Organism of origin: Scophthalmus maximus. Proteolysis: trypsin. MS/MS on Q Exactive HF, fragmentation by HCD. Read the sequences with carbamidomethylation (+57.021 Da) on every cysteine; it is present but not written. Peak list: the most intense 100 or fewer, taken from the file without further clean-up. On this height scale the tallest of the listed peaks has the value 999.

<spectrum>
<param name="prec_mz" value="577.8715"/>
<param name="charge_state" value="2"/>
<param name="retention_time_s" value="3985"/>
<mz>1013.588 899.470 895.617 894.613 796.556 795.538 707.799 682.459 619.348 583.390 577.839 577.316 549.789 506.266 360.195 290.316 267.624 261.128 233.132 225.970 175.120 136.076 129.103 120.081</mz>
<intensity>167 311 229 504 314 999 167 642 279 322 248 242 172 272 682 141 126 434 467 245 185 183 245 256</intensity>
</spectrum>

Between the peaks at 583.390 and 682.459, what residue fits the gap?
gap=99.069; residue=valine (V); residue mass=99.068

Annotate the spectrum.
175.120 (y1) | 583.390 (y5) | 682.459 (y6) | 795.538 (y7) | 894.613 (y8) | 261.128 (b2) | 360.195 (b3) | 233.132 (a2) | 895.617 (y8 M+1)

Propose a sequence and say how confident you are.
M[Oxidation]LVIVVLPVR, firm, 99%

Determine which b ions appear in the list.
b2 and b3.

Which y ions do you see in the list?
y1, y5, y6, y7 and y8.

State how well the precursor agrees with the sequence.
The deviation from the calculated m/z of 577.8701 is +2.4 ppm.

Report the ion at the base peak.
m/z 795.538: y7, the last 7 residues (IVVLPVR), charge 1+.